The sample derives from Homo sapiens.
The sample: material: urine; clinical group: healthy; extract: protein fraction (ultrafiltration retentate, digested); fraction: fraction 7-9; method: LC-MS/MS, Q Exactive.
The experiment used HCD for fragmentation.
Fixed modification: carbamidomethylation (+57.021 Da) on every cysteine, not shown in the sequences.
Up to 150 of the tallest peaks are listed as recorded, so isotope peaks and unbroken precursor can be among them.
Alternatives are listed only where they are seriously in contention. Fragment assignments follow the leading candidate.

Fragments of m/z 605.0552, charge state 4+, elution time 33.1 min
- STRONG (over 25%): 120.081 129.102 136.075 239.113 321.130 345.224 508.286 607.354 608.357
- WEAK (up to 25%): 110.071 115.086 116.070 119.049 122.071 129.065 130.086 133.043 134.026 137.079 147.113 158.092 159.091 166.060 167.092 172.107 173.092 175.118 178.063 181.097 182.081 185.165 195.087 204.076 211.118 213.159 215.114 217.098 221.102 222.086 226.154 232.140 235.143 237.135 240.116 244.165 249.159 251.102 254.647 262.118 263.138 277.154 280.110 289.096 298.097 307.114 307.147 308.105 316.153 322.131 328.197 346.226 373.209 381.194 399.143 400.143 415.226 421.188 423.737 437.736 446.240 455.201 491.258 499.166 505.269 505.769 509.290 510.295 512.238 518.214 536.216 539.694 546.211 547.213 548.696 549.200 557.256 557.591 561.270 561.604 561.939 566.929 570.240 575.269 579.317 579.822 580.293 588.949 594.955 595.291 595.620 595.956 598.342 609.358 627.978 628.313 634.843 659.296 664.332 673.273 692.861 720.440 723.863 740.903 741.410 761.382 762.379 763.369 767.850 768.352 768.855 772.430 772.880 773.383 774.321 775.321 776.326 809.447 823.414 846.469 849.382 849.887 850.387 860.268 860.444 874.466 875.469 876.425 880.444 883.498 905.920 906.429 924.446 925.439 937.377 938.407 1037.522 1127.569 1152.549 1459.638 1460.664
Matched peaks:
y1 +R 175.12
y2 +G 232.14
y3 +L 345.22
y4 +Y 508.29
y4 2+ 254.65
y5 +V 607.35
y6 +I 720.44
y7 +Y 883.50
y9 +ED 1127.57
y12 2+ +PKK 740.90
b2 +TH 239.11
b3 +C 399.14
b4 +F 546.21
b5 +I 659.30
b6 +D 774.32
b7 +Y 937.38
b12 2+ 767.85
b12 3+ 512.24
b13 2+ +Y 849.38
b14 2+ +I 905.92
y1-NH3 158.09
y2-NH3 215.11
y3-NH3 328.20
y4-NH3 491.26
b2-H2O 221.10
a2 211.12
a4 518.21
int(IV-CO) 185.17
int(IV) 213.16
int(PK) 226.15
int(VY-CO) 235.14
int(YI-CO) 249.16
int(VY) 263.14
int(YI) 277.15
int(CF-CO) 280.11
int(HC) 298.10
int(CF) 308.11
int(CFI) 421.19
int(CFID) 536.22
int(PKKEDY) 761.38
imm(H) 110.07
imm(F) 120.08
imm(C(cam)) 133.04
imm(Y) 136.08
imm(Y) isotope 137.08
b2 isotope 240.12
y3 isotope 346.23
b3 isotope 400.14
y4 isotope 509.29
y4 2nd isotope 510.30
b4 isotope 547.21
y5 isotope 608.36
y5 2nd isotope 609.36
y12 2+ isotope 741.41
int(PKKEDY) isotope 762.38
b12 2+ isotope 768.35
b12 2+ 2nd isotope 768.86
b6 isotope 775.32
b6 2nd isotope 776.33
b13 2+ isotope 849.89
b13 2+ 2nd isotope 850.39
b14 2+ isotope 906.43
Assignment: THCFIDYPKKEDYIVYLGR
Probability: 0.99
Modifications: only the fixed ones
Chemical formula: C112H165N27O31S
Calculated monoisotopic mass: 2416.1886 Da
Precursor error: +1.3 ppm
Intensity explained: 64%
From protein: Urokinase-type plasminogen activator (PLAU, P00749)
Position in protein: 223-241
Protein's organism: Homo sapiens
Measured neutral mass: 2416.192 Da
Residues the ladder does not order: T1-H2, P8-K10, E11-D12